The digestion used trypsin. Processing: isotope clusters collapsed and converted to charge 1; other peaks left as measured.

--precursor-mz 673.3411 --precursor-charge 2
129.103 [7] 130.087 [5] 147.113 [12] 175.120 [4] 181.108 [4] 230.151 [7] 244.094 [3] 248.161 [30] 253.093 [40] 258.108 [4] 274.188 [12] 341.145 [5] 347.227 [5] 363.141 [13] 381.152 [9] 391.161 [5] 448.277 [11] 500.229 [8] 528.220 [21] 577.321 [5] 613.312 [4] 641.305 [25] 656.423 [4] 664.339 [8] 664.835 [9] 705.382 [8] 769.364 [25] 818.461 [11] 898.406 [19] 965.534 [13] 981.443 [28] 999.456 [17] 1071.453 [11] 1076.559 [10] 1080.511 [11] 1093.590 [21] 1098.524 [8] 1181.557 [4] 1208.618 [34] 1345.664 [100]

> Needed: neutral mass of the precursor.
1344.668 Da; that is (m/z − 1.00728) times 2.

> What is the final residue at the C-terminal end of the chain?
K, lysine.

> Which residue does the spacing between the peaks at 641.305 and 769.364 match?
Taking the difference yields 128.059, in agreement with glutamine (Q), residue mass 128.059.

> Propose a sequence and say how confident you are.
  HDQFIQETVTK (0.99)

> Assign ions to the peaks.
{"y1-H2O": 129.103, "y1-NH3": 130.087, "y1": 147.113, "y2-H2O": 230.151, "DQ internal": 244.094, "y2": 248.161, "b2": 253.093, "QE internal": 258.108, "y3": 347.227, "b3-H2O": 363.141, "b3": 381.152, "DQF internal": 391.161, "y4": 448.277, "b8²⁺": 500.229, "b4": 528.220, "y5": 577.321, "a5": 613.312, "b5": 641.305, "precursor-H2O²⁺": 664.339, "precursor-NH3²⁺": 664.835, "y6": 705.382, "b6": 769.364, "y7": 818.461, "b7": 898.406, "y8": 965.534, "b8-H2O": 981.443, "b8": 999.456, "y9-NH3": 1076.559, "b9-H2O": 1080.511, "y9": 1093.590, "b9": 1098.524, "b10-H2O": 1181.557, "y10": 1208.618}

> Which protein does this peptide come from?
V-type proton ATPase subunit S1 (LOC113505484, A0A7E5WTY8, Trichoplusia ni), residues 164 to 174.